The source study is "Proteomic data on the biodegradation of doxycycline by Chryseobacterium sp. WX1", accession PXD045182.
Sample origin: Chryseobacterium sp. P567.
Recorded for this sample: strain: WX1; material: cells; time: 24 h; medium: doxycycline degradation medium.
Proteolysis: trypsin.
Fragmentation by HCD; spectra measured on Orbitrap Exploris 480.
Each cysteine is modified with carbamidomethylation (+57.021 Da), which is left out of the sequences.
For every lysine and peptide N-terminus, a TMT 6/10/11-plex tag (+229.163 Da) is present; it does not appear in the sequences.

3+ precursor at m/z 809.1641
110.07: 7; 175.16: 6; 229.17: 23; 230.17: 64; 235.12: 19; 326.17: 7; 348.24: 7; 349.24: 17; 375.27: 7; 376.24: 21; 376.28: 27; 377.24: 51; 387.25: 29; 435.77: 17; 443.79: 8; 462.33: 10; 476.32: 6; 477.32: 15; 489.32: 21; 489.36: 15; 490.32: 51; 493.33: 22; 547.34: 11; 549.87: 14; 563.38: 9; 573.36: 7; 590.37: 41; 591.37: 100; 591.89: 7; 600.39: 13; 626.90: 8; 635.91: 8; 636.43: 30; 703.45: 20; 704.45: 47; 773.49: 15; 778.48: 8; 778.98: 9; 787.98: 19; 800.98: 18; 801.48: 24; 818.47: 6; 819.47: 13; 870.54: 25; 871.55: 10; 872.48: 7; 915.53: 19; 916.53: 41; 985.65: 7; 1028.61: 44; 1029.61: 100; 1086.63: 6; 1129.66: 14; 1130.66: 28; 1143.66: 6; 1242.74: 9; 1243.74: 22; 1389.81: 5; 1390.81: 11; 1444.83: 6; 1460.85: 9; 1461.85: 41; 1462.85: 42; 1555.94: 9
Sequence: KADIVITALGDPHFLK
Probability: 0.99
Formula: C105[13C]12H192N23[15N]3O28 | Calculated monoisotopic mass: 2424.4713 Da | Error: -0.3 ppm | Explained intensity: 25% | Backbone bonds with an ion: 10 of 15 | Precursor neutral mass: 2424.470 Da | Order taken from the database: K1-D3, L9-D11, P12-H13
Peak identities:
110.07: H immonium
230.17: cleaved tag
376.28: y(1)+
387.25: b(3)++
435.77: y(5)++
443.79: b(4)++
489.36: y(2)+
493.33: b(5)++
549.87: b(6)++
600.39: b(7)++
626.90: b(8)-H2O++
635.91: b(8)++
636.43: y(3)+
773.49: b(3)+
778.48: b(11)++
778.98: b(11)++ 13C
870.54: y(5)+
985.65: b(5)+
1555.94: b(11)+